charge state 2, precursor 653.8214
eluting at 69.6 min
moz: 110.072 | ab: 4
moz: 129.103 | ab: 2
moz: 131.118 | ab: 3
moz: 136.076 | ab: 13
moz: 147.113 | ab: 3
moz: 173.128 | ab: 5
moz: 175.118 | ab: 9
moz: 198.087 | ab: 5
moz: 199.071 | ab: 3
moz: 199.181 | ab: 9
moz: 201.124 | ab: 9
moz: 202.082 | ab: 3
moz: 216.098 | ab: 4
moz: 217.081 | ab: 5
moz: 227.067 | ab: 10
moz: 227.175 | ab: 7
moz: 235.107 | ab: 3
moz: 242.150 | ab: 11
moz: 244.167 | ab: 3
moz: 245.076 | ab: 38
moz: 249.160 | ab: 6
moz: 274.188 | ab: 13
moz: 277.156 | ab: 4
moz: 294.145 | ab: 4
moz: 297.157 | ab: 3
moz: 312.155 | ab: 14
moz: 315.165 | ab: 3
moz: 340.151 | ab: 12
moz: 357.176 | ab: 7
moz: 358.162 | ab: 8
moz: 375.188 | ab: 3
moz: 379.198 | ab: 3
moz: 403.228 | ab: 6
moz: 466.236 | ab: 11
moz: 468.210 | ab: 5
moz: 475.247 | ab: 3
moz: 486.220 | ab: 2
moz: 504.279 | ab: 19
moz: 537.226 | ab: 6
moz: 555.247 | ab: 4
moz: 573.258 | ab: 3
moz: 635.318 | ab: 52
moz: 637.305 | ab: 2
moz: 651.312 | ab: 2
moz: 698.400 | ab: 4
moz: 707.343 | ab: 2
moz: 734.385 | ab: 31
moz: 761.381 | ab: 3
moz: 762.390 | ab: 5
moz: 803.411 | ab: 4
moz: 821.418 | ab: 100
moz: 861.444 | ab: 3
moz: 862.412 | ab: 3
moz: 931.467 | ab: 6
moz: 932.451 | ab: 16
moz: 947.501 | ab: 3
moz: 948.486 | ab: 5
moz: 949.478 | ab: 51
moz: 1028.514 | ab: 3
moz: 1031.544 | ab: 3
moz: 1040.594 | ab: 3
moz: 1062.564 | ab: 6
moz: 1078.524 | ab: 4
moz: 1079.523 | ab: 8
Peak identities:
175.118: y1
274.188: y2
403.228: y3
504.279: y4
635.318: y5
734.385: y6
821.418: y7
949.478: y8
475.247: y8++
1062.564: y9
245.076: b2
358.162: b3
486.220: b4
573.258: b5
803.411: y7-H2O
931.467: y8-H2O
932.451: y8-NH3
466.236: y8-H2O++
227.067: b2-H2O
340.151: b3-H2O
468.210: b4-H2O
555.247: b5-H2O
217.081: a2
198.087: QS-H2O internal
216.098: QS internal
242.150: IQ internal
297.157: QSV-H2O internal
315.165: QSV internal
357.176: DIQ internal
Assignment: EDIQSVMTEVR
Probability correct: 99%
Molecular formula: C53H91N15O21S
Theoretical neutral mass: 1305.6235 Da
Neutral mass: 1305.628 Da

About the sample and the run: Sample from Rattus norvegicus. Digestion enzyme: trypsin. Fragmentation by HCD; spectra measured on Orbitrap Exploris 480.